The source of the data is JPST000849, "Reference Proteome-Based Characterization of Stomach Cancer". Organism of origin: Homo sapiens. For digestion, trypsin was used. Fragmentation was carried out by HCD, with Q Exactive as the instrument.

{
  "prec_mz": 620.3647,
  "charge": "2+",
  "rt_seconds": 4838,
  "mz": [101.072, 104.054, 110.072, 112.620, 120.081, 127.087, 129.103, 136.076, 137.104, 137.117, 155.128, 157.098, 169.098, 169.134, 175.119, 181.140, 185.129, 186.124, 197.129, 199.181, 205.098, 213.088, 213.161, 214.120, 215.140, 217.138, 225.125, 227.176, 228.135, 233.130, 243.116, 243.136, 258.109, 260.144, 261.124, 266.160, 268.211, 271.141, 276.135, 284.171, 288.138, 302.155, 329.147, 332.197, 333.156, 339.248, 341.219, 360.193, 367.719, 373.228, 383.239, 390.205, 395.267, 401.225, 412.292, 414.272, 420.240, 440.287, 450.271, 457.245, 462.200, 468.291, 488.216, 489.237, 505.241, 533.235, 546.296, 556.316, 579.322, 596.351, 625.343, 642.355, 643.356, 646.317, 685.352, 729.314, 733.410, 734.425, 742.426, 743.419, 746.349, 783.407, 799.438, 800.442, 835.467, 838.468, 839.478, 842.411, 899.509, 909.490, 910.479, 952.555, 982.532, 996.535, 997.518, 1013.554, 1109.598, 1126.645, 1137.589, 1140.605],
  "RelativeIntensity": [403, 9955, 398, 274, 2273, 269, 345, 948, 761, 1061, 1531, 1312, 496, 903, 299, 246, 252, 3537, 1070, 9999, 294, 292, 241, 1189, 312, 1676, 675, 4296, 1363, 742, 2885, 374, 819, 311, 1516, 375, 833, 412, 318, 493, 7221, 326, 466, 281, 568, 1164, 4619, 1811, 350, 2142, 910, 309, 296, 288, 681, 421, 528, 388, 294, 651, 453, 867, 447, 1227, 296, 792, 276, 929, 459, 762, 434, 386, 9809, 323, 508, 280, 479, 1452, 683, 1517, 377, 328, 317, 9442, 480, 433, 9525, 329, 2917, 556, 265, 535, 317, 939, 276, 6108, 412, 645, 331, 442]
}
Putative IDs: {"LLNVGFQEALK[+8.0142]": 0.99}
Modifications: a heavy SILAC label on K11
Intensity explained: 39%
Cleavages seen: 10 of 10
Source protein: Beta-1,4-galactosyltransferase 1 (B4GALT1, P15291)
Species: Homo sapiens
Residues whose order the peaks leave open: none
Ion assignments: 155.128 (y1+), 268.211 (y2+), 339.248 (y3+), 468.291 (y4+), 596.351 (y5+), 743.419 (y6+), 800.442 (y7+), 899.509 (y8+), 1013.554 (y9+), 1126.645 (y10+), 227.176 (b2+), 341.219 (b3+), 440.287 (b4+), 137.117 (y1-H2O+), 579.322 (y5-NH3+), 783.407 (y7-NH3+), 996.535 (y9-NH3+), 199.181 (a2+), 412.292 (a4+), 271.141 (NVG internal), 329.147 (QEA internal), 333.156 (GFQ internal), 462.200 (GFQE internal), 101.072 (Imm-Q), 120.081 (Imm-F)